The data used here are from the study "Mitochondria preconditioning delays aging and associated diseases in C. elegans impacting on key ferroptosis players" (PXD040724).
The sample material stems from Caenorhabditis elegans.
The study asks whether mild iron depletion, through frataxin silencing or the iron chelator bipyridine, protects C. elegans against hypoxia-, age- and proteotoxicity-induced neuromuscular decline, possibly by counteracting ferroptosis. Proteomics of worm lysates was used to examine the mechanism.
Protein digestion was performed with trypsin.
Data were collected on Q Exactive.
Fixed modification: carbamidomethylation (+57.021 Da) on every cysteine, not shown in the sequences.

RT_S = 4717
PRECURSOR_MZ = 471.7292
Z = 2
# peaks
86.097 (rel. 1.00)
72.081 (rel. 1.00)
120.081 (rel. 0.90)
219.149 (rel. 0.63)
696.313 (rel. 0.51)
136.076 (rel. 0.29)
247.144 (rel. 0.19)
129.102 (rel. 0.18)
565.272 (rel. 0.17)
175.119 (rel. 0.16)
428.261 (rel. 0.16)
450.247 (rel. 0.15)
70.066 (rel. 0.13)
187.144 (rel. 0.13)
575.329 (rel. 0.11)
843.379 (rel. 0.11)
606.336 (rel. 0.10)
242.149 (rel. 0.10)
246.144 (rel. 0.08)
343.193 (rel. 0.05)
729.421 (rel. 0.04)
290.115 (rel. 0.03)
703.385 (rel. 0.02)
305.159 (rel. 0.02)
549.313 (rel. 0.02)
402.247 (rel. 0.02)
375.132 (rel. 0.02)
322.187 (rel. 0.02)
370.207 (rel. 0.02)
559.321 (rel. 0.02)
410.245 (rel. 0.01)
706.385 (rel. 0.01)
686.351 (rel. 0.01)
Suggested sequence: VFMDQFR, probability 0.99
Mass error: +1.0 ppm | Matched intensity: 60% | Backbone bonds with an ion: 6 of 6 | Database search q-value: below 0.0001 | Order taken from the database: none
Assignments: y(1) +R (175.119); y(2) +F (322.187); y(3) +Q (450.247); y(4) +D (565.272); y(5) +M (696.313); y(6) +F (843.379); b(2) +VF (247.144); y(2)-NH3 (305.159); a(2) (219.149); internal MDQ (375.132); imm V (72.081); imm F (120.081)